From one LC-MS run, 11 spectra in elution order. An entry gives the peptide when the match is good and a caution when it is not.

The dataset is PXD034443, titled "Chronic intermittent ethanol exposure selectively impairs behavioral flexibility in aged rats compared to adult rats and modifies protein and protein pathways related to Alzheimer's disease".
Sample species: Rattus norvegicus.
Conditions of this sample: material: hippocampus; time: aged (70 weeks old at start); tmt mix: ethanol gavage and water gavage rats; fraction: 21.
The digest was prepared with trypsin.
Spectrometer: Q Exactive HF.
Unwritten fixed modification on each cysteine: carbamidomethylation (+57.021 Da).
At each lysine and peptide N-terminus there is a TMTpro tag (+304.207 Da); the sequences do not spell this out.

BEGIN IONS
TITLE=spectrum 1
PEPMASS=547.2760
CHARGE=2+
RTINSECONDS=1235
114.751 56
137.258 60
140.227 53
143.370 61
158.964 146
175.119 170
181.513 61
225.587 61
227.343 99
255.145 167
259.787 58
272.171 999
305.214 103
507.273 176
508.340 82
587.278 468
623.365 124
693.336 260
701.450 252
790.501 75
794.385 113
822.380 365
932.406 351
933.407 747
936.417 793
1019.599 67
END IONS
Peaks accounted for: 175.119 = y1 +R, 272.171 = y2 +P, 822.380 = b5, 255.145 = y2-17, 794.385 = a5, 305.214 = cleaved tag
Peptide: GDTEDPR (prob. 35%)
Precursor neutral mass: 1092.537 Da

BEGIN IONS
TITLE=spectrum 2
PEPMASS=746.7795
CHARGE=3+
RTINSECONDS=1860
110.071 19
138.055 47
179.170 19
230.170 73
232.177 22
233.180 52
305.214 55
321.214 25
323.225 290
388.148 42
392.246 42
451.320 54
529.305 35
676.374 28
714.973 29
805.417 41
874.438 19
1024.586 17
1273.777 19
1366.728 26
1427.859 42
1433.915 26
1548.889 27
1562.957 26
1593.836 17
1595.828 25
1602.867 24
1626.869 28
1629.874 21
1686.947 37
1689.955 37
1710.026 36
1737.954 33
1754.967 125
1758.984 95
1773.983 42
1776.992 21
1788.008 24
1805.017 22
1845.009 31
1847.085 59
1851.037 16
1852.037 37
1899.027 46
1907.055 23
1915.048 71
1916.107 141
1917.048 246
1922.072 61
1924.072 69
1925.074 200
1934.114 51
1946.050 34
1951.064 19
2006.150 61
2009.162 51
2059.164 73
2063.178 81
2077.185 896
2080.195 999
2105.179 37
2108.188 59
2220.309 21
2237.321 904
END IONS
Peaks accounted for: no ion series assigned
Peptide: unidentified
Precursor neutral mass: 2237.317 Da

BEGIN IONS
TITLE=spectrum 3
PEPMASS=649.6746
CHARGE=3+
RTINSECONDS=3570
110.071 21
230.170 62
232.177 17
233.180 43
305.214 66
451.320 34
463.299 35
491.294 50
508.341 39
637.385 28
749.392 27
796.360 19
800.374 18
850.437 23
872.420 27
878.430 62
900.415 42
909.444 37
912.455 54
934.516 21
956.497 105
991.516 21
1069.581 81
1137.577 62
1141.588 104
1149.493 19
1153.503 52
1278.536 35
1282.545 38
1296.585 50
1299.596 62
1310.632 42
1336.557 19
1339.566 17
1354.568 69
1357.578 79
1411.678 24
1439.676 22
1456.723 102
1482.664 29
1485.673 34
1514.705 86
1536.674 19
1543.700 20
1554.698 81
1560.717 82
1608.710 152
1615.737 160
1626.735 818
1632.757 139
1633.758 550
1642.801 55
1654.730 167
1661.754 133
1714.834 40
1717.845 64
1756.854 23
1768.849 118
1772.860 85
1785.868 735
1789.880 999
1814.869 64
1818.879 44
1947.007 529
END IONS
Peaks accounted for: no ion series assigned
Peptide: no peptide assigned
Precursor neutral mass: 1946.002 Da

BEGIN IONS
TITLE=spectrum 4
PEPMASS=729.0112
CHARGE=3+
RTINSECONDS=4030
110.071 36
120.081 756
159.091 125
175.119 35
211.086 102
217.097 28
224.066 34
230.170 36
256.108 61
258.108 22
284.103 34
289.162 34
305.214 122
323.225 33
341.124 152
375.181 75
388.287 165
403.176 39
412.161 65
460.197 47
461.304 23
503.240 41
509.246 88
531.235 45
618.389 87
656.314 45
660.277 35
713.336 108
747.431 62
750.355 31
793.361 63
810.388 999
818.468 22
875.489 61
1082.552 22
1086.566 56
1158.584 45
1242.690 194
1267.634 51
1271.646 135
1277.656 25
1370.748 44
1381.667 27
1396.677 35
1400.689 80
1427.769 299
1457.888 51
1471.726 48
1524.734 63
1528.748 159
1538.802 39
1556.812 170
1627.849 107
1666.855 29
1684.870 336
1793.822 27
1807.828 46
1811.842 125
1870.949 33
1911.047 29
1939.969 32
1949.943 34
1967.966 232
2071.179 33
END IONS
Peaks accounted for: no ion series assigned
Peptide: no confident match
Precursor neutral mass: 2184.012 Da

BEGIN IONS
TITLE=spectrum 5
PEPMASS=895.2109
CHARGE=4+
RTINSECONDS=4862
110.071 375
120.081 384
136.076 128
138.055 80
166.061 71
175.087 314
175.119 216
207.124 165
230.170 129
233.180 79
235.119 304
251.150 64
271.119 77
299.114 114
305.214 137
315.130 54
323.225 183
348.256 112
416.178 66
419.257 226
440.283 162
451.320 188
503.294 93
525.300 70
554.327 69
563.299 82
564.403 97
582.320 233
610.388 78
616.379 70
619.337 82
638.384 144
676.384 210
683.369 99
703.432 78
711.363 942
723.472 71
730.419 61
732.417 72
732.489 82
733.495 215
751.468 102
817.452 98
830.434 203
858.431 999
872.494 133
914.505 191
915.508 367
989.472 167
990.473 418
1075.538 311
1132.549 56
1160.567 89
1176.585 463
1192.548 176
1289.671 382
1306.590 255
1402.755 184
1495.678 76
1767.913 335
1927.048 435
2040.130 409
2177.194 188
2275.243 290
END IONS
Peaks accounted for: no ion series assigned
Peptide: unassigned
Precursor neutral mass: 3576.814 Da

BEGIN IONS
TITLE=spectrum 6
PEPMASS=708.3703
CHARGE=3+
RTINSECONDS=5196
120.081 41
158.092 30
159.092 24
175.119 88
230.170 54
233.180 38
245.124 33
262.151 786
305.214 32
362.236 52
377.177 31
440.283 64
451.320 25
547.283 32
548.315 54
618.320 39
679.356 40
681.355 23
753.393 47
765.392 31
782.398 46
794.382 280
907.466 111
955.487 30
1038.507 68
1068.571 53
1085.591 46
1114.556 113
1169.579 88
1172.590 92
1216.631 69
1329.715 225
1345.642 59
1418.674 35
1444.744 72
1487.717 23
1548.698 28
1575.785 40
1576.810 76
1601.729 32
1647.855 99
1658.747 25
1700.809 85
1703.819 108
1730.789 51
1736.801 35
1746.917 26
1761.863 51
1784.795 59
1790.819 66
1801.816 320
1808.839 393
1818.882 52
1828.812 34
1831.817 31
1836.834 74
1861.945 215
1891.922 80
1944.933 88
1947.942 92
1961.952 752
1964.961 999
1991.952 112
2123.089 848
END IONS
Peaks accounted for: no ion series assigned
Peptide: unidentified
Precursor neutral mass: 2122.089 Da

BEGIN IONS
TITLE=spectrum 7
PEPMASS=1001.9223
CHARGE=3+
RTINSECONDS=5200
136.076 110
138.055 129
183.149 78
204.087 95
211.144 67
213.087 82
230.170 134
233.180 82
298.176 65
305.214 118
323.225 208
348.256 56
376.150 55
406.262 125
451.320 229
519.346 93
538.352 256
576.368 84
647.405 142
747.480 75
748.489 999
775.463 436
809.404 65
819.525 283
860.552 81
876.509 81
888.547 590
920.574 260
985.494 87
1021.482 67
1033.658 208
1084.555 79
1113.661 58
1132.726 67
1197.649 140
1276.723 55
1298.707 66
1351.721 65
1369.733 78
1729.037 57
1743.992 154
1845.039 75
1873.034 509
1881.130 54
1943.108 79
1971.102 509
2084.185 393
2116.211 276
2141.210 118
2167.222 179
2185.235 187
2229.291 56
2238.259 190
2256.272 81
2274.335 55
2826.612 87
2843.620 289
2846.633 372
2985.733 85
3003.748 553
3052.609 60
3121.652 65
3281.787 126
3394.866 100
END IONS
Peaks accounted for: no ion series assigned
Peptide: no reliable match
Precursor neutral mass: 3002.745 Da

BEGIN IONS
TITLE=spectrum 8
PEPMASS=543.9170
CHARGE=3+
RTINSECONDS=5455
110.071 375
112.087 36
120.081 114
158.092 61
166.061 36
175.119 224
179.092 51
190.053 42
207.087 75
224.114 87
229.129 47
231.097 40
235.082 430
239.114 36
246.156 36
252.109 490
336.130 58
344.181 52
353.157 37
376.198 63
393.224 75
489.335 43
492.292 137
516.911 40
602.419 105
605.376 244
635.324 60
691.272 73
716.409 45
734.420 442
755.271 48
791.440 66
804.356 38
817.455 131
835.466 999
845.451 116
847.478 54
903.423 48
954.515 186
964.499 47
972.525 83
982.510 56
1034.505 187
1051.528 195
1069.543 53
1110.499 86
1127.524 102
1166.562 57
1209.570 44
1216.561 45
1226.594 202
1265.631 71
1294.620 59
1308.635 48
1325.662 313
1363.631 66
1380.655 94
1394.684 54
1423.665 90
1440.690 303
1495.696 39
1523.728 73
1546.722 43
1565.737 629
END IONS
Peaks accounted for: no ion series assigned
Peptide: unidentified
Precursor neutral mass: 1628.729 Da

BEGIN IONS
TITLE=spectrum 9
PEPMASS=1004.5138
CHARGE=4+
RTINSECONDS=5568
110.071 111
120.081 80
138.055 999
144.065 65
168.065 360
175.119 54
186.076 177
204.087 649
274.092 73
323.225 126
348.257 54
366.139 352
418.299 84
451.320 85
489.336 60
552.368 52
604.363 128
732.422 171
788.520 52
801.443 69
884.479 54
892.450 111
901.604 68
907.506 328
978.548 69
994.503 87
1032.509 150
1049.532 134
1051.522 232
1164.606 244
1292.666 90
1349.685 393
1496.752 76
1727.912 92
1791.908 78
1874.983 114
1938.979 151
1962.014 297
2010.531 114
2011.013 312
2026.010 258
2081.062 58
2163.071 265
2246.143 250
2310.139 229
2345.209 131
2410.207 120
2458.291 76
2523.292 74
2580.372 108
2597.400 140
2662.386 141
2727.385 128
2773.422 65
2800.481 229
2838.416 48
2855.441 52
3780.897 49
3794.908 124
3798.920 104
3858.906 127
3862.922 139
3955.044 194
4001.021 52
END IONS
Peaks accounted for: no ion series assigned
Peptide: no peptide assigned
Precursor neutral mass: 4014.026 Da

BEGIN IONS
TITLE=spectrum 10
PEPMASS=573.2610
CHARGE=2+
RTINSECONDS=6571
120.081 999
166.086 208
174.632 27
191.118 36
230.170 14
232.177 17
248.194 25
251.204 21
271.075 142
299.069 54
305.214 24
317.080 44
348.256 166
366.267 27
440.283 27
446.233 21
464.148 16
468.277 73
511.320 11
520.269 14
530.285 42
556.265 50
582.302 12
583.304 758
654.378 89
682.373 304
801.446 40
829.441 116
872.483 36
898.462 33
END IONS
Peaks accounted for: no ion series assigned
Peptide: unassigned
Precursor neutral mass: 1144.507 Da

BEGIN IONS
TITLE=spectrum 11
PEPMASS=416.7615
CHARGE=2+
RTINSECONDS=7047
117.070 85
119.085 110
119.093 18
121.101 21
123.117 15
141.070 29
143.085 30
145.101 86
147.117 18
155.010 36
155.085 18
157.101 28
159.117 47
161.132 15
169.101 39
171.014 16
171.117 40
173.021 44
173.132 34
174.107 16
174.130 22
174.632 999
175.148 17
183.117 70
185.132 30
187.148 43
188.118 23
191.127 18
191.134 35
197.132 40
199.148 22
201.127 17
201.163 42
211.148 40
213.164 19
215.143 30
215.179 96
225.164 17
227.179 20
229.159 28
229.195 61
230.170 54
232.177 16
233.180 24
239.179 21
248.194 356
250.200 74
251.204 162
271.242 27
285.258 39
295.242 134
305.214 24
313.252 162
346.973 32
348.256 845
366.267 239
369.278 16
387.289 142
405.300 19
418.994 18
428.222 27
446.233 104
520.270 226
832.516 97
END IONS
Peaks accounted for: no ion series assigned
Peptide: not identified
Precursor neutral mass: 831.508 Da